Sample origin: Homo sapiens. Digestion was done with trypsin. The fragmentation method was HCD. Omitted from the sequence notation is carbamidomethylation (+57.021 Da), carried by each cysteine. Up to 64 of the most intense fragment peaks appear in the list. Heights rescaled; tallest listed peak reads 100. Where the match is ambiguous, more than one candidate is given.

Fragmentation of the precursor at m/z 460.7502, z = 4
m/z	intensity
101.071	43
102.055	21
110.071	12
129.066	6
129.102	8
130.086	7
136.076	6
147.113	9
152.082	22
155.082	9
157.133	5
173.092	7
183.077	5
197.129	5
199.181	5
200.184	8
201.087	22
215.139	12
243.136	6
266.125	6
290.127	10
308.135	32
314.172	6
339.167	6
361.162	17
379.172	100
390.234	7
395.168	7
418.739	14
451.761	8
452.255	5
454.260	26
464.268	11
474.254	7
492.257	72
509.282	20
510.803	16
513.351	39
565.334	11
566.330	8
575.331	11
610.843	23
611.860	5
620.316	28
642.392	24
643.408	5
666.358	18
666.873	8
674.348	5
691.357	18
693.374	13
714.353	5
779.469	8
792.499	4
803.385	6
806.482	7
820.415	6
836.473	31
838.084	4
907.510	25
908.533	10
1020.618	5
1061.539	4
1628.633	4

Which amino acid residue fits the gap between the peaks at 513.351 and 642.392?
The residue mass of glutamate (E) is 129.043, which matches the gap of 129.041.

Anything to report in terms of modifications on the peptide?
Yes, it bears acetylation on the N-terminus.

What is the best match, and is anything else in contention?
[Acetyl]-HQALQAEIAGHEPRIK (0.99)

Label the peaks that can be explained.
101.07 (imm Q) | 102.06 (imm E) | 110.07 (imm H) | 129.07 (int. AG) | 129.10 (y1-H2O) | 130.09 (y1-NH3) | 147.11 (y1) | 152.08 (a1) | 173.09 (int. AE-CO) | 183.08 (int. AE-H2O) | 201.09 (int. AE) | 215.14 (int. EI-CO) | 243.14 (int. EI) | 266.13 (int. AGH) | 290.13 (b2-H2O) | 308.14 (b2) | 314.17 (int. AEI) | 361.16 (b3-H2O) | 379.17 (b3) | 390.23 (y6 2+) | 395.17 (int. AGHE) | 418.74 (y7 2+) | 454.26 (y8 2+) | 492.26 (b4) | 510.80 (y9 2+) | 513.35 (y4) | 610.84 (y11 2+) | 620.32 (b5) | 642.39 (y5) | 666.36 (y12-NH3 2+) | 691.36 (b6) | 836.47 (y7) | 907.51 (y8) | 1061.54 (b10)

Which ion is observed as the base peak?
m/z 379.172 = b3; the first 3 residues (HQA), charge 1+.

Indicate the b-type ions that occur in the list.
b2, b3, b4, b5, b6 and b10.